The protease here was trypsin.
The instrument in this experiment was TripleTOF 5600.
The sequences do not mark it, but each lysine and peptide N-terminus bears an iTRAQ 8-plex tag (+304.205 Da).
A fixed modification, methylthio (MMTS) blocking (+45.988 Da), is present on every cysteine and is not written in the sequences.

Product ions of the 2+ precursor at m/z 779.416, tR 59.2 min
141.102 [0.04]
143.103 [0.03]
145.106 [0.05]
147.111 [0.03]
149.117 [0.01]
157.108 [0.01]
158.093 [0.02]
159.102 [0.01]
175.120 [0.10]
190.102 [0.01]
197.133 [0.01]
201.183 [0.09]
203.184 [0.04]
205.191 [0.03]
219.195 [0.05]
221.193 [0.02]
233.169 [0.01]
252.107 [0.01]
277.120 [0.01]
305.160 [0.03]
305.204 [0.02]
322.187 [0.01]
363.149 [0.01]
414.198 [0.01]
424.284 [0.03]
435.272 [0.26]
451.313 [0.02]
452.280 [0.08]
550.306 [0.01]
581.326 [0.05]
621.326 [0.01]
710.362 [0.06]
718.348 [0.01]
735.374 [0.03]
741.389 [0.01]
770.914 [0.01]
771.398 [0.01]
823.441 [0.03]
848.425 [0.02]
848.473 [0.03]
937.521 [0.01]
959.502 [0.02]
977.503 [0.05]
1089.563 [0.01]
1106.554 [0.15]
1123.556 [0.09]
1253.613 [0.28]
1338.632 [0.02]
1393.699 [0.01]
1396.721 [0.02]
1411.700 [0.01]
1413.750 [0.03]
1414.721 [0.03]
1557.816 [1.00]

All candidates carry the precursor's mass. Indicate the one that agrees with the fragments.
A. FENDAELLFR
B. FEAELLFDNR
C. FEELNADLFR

Candidate C, FEELNADLFR. Ion types: b and y; matched: 8 for A, 5 for B and 14 for C.

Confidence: 0.99
Marked peaks: 157.108 is y1-H2O | 158.093 is y1-NH3 | 175.120 is y1 | 305.160 is y2-NH3 | 322.187 is y2 | 414.198 is int(LNAD) | 424.284 is a1 | 435.272 is y3 | 452.280 is b1 | 550.306 is y4 | 581.326 is b2 | 621.326 is y5 | 710.362 is b3 | 718.348 is y6-NH3 | 735.374 is y6 | 770.914 is precursor-NH3++ | 823.441 is b4 | 848.473 is y7 | 959.502 is y8-H2O | 977.503 is y8 | 1106.554 is y9 | 1123.556 is b7 | 1557.816 is precursor